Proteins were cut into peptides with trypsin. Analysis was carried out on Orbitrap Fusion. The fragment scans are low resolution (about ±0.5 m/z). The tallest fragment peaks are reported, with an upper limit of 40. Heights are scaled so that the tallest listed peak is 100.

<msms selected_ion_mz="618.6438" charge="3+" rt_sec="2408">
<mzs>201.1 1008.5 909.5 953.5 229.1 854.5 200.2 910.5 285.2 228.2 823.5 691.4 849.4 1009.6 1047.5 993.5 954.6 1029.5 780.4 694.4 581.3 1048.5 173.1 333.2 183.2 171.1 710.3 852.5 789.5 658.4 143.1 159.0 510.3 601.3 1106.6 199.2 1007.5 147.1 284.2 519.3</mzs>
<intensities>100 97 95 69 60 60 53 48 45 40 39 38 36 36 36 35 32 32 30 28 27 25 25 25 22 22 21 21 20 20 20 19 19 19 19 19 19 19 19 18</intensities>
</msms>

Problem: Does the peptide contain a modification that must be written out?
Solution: None.

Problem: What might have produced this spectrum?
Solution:
* ISTMFNLPTSAATGEWK (99%)

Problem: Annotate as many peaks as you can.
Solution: 147.1 = y(1), 159.0 = imm W, 173.1 = a(2), 183.2 = b(2)-H2O, 201.1 = b(2), 284.2 = b(3)-H2O, 333.2 = y(2), 519.3 = y(4), 691.4 = y(6), 694.4 = b(6), 849.4 = y(8), 854.5 = b(16)^2, 1047.5 = y(10), 1048.5 = y(10) iso1